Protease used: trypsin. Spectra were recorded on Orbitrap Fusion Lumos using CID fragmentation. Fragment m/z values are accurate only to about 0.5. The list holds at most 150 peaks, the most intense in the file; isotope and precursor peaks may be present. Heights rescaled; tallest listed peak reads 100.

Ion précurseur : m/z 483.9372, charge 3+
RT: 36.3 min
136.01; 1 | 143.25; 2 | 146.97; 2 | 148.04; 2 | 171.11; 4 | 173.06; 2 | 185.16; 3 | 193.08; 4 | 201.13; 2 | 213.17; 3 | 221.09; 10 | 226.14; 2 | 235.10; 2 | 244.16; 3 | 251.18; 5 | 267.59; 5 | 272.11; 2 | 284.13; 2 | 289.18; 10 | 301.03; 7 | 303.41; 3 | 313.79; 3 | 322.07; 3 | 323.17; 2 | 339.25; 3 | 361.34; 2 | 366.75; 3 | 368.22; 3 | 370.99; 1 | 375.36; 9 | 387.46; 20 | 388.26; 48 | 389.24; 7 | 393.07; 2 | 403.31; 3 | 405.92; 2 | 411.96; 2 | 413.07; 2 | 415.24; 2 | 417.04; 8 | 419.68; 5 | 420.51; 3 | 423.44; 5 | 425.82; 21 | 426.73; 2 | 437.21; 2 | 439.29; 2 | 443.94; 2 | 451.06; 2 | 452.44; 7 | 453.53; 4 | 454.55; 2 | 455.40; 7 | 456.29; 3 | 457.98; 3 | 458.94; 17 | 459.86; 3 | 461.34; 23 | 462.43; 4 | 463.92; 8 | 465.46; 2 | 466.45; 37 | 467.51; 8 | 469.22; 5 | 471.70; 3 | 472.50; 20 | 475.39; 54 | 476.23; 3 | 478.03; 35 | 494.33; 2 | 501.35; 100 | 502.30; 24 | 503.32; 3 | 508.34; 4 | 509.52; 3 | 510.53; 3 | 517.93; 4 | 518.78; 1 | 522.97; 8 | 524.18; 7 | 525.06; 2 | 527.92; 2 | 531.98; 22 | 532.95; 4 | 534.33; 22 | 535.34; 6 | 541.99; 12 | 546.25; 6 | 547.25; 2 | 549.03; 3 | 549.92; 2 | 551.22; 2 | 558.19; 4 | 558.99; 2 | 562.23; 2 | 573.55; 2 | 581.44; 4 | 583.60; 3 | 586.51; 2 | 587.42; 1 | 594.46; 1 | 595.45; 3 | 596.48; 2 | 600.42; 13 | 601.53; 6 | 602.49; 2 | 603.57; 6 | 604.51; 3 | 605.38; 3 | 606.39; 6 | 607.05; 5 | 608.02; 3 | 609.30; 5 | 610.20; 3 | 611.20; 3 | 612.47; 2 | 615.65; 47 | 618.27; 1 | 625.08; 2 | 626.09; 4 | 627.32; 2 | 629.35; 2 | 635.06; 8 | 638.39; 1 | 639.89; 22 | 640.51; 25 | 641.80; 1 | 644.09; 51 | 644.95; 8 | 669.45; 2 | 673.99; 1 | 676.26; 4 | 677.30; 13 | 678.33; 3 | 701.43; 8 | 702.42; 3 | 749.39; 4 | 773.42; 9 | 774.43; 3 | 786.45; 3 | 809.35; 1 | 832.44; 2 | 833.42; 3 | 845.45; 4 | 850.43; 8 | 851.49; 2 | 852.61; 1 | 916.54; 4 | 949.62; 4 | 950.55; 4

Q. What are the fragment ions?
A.
y2+ +NR	289.18
y3+ +V	388.26
y4+ +L	501.35
y5+ +V	600.42
y6+ +T	701.43
y9++ +RPQ	541.99
y10++ +F	615.65
y11++ +G	644.09
b2+ +YG	221.09
b3+ +F	368.22
b6+ +RPQ	749.39
b6++	375.36
b7+ +T	850.43
b7++	425.82
b8++ +V	475.39
b9++ +L	531.98
y11-H2O++	635.06
b8-H2O++	466.45
b9-H2O++	522.97
a2+	193.08
parent-H2O+++	478.03
y3+ iso1	389.24
y4+ iso1	502.30
y5+ iso1	601.53
y6+ iso1	702.42
b7+ iso1	851.49

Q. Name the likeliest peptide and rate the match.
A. YGFRPQTVLVNR (0.99)

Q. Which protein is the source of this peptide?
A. Glycosyl transferases group 1-like protein (H641_03637, U1GK84), residues 254 to 265 (shared; other genes: 2).